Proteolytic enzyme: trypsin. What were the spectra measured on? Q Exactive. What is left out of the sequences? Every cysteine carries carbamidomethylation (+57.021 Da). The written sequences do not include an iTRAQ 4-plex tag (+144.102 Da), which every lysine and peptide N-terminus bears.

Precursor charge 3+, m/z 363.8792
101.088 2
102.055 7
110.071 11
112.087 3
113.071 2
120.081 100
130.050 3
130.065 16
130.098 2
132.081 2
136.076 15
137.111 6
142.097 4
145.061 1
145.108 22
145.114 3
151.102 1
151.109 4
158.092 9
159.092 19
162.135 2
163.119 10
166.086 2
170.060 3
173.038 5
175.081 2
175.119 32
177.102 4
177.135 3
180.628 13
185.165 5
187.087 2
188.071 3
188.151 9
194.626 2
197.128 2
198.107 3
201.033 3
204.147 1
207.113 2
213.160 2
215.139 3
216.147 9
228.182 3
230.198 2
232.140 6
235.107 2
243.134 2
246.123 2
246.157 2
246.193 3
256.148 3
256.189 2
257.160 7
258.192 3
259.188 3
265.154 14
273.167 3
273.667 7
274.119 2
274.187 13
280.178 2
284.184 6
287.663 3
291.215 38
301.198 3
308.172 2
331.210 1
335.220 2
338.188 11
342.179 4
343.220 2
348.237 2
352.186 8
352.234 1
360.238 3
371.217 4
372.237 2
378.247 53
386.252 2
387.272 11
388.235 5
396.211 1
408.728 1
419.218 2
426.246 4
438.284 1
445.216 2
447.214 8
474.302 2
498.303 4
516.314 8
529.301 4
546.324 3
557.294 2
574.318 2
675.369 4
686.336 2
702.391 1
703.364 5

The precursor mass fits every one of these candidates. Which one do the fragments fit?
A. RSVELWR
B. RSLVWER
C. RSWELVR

The answer is RSWELVR, option C. Series b and y, matched ions: 5 for A, 5 for B and 12 for C.

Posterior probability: 99%
Annotation: 102.055 immonium E | 112.087 immonium R-NH3 | 145.108 whole tag | 151.109 b1²⁺ | 158.092 y1-NH3 | 159.092 immonium W | 175.119 y1 | 194.626 b2²⁺ | 257.160 y2-NH3 | 274.187 y2 | 287.663 b3²⁺ | 352.186 b4²⁺ | 371.217 b2-NH3 | 387.272 y3 | 408.728 b5²⁺ | 498.303 y4-H2O | 516.314 y4 | 546.324 a3 | 557.294 b3-NH3 | 574.318 b3 | 675.369 a4 | 686.336 b4-NH3 | 702.391 y5 | 703.364 b4